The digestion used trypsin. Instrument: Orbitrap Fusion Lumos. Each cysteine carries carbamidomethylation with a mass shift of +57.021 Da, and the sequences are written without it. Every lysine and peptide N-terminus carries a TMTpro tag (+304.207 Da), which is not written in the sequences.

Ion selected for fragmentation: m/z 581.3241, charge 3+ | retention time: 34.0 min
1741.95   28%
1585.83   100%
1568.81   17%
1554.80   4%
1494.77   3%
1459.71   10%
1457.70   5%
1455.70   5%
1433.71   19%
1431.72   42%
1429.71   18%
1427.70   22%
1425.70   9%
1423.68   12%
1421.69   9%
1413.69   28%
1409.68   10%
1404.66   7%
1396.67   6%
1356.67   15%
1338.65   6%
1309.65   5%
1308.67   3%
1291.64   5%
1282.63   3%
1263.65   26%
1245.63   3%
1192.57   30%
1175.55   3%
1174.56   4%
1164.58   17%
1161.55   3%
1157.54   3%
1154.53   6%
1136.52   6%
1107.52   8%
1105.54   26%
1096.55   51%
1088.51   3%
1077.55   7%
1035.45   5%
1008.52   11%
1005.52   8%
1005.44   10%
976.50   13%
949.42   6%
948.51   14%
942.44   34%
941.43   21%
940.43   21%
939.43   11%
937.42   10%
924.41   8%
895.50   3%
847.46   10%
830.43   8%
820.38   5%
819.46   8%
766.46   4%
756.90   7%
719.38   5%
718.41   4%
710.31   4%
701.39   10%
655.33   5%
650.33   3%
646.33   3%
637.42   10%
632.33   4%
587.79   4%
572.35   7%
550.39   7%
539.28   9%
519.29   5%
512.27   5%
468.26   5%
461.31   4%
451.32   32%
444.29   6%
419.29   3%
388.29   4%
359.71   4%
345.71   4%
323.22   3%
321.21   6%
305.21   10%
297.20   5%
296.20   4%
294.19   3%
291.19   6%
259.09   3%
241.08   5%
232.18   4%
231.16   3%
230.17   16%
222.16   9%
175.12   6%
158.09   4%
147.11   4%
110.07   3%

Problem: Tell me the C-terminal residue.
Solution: It is lysine (K).

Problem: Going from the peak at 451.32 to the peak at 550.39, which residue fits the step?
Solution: Gap: 99.07 | Match: valine (V) | Residue mass: 99.07

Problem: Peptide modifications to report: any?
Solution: Modifications to report: none.

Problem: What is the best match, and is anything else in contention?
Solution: RQEEEESVK
Assignment confidence: secure, 99%

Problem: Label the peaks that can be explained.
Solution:
451.32  y1+
550.39  y2+
637.42  y3+
766.46  y4+
895.50  y5+
461.31  b1+
231.16  b1++
718.41  b3+
359.71  b3++
847.46  b4+
976.50  b5+
1105.54  b6+
1192.57  b7+
1291.64  b8+
646.33  b8++
1263.65  y8-H2O+
632.33  y8-H2O++
572.35  b2-NH3+
701.39  b3-NH3+
830.43  b4-NH3+
1088.51  b6-NH3+
1174.56  b7-H2O+
1175.55  b7-NH3+
587.79  b7-H2O++
819.46  a4+
948.51  a5+
1077.55  a6+
1164.58  a7+
1741.95  precursor+
305.21  cleaved tag